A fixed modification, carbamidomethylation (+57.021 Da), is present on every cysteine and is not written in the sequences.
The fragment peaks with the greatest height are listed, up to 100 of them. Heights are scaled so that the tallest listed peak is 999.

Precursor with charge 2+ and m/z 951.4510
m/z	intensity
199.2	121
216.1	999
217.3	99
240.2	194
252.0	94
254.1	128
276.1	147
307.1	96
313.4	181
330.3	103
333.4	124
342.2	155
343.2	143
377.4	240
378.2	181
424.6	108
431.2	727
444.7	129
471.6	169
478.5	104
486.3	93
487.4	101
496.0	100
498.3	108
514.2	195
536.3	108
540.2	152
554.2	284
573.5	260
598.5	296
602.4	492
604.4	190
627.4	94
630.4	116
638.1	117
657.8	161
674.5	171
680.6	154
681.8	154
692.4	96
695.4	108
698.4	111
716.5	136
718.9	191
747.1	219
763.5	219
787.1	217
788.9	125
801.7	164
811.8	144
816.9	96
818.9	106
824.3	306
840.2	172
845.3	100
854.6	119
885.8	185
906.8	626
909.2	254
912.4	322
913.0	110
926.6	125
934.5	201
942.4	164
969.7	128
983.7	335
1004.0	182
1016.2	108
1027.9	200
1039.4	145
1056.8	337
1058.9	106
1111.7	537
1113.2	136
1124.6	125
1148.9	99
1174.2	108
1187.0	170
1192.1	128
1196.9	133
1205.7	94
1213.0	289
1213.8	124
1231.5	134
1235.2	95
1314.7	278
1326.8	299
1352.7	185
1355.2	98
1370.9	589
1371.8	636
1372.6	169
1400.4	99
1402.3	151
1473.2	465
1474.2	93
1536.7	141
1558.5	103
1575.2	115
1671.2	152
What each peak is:
mz,ion
199.2,b2-NH3
216.1,b2
276.1,y2
313.4,b3-NH3
330.3,b3
377.4,y3
431.2,b4
478.5,y4
680.6,y6
763.5,a8 or y7-H2O
787.1,y15 2+
983.7,y9
1111.7,y10
1205.7,b12-NH3
1370.9,y13
1371.8,y13 isotope
ID: TNNTTGTTQTTTTTTTEK [confident]
Modified residues: none
Molecular formula: C74H128N22O36
Calculated mass: 1900.8862 Da
Explained intensity: 28%
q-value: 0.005
Taxon: Deinococcus radiodurans
Precursor neutral mass: 1900.887 Da

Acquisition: Protease used: trypsin. The method of fragmentation was HCD. Expect fragment mass errors of up to 0.5 m/z.